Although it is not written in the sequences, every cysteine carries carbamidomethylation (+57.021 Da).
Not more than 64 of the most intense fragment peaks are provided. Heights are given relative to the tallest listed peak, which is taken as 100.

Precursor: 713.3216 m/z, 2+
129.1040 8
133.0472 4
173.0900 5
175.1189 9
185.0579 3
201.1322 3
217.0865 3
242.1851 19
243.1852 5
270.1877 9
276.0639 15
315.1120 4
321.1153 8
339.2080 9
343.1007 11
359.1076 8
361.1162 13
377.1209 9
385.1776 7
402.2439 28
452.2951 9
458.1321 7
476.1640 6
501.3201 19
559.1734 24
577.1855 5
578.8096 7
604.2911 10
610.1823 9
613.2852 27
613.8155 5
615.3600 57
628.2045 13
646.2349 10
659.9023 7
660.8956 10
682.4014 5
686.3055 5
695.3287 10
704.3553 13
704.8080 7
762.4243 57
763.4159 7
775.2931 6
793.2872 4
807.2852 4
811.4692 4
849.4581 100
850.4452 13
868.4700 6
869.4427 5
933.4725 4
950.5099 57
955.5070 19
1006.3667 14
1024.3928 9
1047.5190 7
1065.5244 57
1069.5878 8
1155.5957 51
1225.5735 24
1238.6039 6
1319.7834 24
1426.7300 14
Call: EACDTSFNVNLR
Conf.: secure
Not ruled out: none
Modified residues: only the fixed ones; Molecular formula: C58H92N18O22S; Theoretical neutral mass: 1424.6354 Da; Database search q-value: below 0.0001; Order taken from the database: E1-A2, N10-L11
Ions assigned:
129.1040 8 unassigned
133.0472 4 unassigned
173.0900 5 a2
175.1189 9 y1
185.0579 3 unassigned
201.1322 3 unassigned
217.0865 3 unassigned
242.1851 19 unassigned
243.1852 5 unassigned
270.1877 9 y2-H2O
276.0639 15 internal CD
315.1120 4 unassigned
321.1153 8 unassigned
339.2080 9 unassigned
343.1007 11 b3-H2O
359.1076 8 unassigned
361.1162 13 b3
377.1209 9 unassigned
385.1776 7 unassigned
402.2439 28 y3
452.2951 9 unassigned
458.1321 7 b4-H2O
476.1640 6 unassigned
501.3201 19 y4
559.1734 24 b5-H2O
577.1855 5 b5
578.8096 7 unassigned
604.2911 10 y10-H2O++
610.1823 9 unassigned
613.2852 27 y10++
613.8155 5 unassigned
615.3600 57 y5
628.2045 13 unassigned
646.2349 10 unassigned
659.9023 7 unassigned
660.8956 10 unassigned
682.4014 5 unassigned
686.3055 5 unassigned
695.3287 10 unassigned
704.3553 13 unassigned
704.8080 7 precursor-NH3++
762.4243 57 y6
763.4159 7 y6 M+1
775.2931 6 unassigned
793.2872 4 b7-H2O
807.2852 4 unassigned
811.4692 4 unassigned
849.4581 100 y7
850.4452 13 unassigned
868.4700 6 unassigned
869.4427 5 unassigned
933.4725 4 y8-NH3
950.5099 57 y8
955.5070 19 unassigned
1006.3667 14 b9-H2O
1024.3928 9 b9
1047.5190 7 y9-H2O
1065.5244 57 y9
1069.5878 8 unassigned
1155.5957 51 unassigned
1225.5735 24 y10
1238.6039 6 unassigned
1319.7834 24 unassigned
1426.7300 14 unassigned

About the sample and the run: Cleavage enzyme: trypsin.